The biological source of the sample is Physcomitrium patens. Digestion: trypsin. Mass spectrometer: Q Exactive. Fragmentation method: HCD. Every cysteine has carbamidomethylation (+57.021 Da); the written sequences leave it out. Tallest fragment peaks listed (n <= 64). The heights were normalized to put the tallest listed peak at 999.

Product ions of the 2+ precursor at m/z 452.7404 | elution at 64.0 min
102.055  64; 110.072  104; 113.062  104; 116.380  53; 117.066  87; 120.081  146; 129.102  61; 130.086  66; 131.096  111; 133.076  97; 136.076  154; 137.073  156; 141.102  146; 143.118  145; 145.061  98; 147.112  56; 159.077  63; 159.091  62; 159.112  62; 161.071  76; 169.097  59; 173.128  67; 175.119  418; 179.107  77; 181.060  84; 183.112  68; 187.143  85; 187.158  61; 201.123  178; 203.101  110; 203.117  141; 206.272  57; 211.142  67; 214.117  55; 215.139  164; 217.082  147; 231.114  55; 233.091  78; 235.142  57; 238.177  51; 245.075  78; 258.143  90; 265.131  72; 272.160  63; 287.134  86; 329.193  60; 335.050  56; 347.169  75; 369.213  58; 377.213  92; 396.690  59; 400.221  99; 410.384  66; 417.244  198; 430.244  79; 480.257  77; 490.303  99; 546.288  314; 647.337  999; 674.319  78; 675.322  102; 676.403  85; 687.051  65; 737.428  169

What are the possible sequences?
SGITEIER
Posterior probability: 0.95

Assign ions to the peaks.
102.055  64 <immonium E>; 110.072  104 <?>; 113.062  104 <?>; 116.380  53 <?>; 117.066  87 <a2>; 120.081  146 <?>; 129.102  61 <?>; 130.086  66 <?>; 131.096  111 <?>; 133.076  97 <?>; 136.076  154 <?>; 137.073  156 <?>; 141.102  146 <?>; 143.118  145 <?>; 145.061  98 <b2>; 147.112  56 <?>; 159.077  63 <?>; 159.091  62 <?>; 159.112  62 <?>; 161.071  76 <?>; 169.097  59 <?>; 173.128  67 <?>; 175.119  418 <y1>; 179.107  77 <?>; 181.060  84 <?>; 183.112  68 <?>; 187.143  85 <?>; 187.158  61 <?>; 201.123  178 <?>; 203.101  110 <?>; 203.117  141 <?>; 206.272  57 <?>; 211.142  67 <?>; 214.117  55 <?>; 215.139  164 <?>; 217.082  147 <?>; 231.114  55 <?>; 233.091  78 <?>; 235.142  57 <?>; 238.177  51 <?>; 245.075  78 <?>; 258.143  90 <b3>; 265.131  72 <y4-NH3 2+>; 272.160  63 <int. GIT>; 287.134  86 <y2-NH3>; 329.193  60 <?>; 335.050  56 <?>; 347.169  75 <?>; 369.213  58 <?>; 377.213  92 <?>; 396.690  59 <?>; 400.221  99 <y3-NH3>; 410.384  66 <?>; 417.244  198 <y3>; 430.244  79 <?>; 480.257  77 <?>; 490.303  99 <?>; 546.288  314 <y4>; 647.337  999 <y5>; 674.319  78 <?>; 675.322  102 <?>; 676.403  85 <?>; 687.051  65 <?>; 737.428  169 <?>

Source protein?
3-oxoacyl-[acyl-carrier-protein] synthase I, chloroplastic (LOC112277887, A0A7I4CYI8), residues 191 to 198; the same sequence is also encoded elsewhere (other genes: 2).

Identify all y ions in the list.
y1, y3, y4 and y5.

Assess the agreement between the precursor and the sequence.
The calculated m/z comes out at 452.7404, for an error of +0.1 ppm.